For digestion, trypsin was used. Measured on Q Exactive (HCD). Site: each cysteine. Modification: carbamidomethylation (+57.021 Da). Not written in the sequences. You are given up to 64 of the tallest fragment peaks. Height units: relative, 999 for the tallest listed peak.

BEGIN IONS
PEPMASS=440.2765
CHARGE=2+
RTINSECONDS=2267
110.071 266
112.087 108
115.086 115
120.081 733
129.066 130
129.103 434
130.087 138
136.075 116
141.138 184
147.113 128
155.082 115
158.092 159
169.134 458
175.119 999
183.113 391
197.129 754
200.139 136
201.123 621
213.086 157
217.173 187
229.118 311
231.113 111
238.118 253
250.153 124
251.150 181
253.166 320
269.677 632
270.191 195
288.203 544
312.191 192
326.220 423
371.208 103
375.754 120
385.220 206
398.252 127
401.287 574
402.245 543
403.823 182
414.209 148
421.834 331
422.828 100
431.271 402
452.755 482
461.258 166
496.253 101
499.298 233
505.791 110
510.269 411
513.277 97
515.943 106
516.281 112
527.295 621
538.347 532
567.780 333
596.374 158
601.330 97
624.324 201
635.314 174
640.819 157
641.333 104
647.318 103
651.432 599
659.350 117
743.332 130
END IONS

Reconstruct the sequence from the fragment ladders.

Precursor (2+) at m/z 440.2765: neutral mass 878.538 Da.

y ladder, starting at 19.018 for water plus a proton, read from the C-terminus:
y1 175.119: +156.101 = R
y2 288.203: +113.084 = L/I
y3 401.287: +113.084 = L/I
y4 538.347: +137.060 = H
y5 651.432: +113.085 = L/I
End of the y ladder to MH+: 228.11 = possibly D + L/I, or E + V

What the steps support is {228.11}LHLLR; they leave the rest open. Each L may be isoleucine.

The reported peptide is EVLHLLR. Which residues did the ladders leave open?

The gap of 228.11 is EV, calculated 228.111.
Peptide mass: 878.534 Da (calculated).

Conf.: 0.98
Assignments: 110.07 (imm(H)); 112.09 (imm(R-17)); 158.09 (y1-17); 175.12 (y1); 201.12 (a2); 229.12 (b2); 269.68 (y4^2); 270.19 (y2-18); 288.20 (y2); 326.22 (y5^2); 375.75 (y6^2); 401.29 (y3); 431.27 (prec-18^2); 538.35 (y4); 651.43 (y5)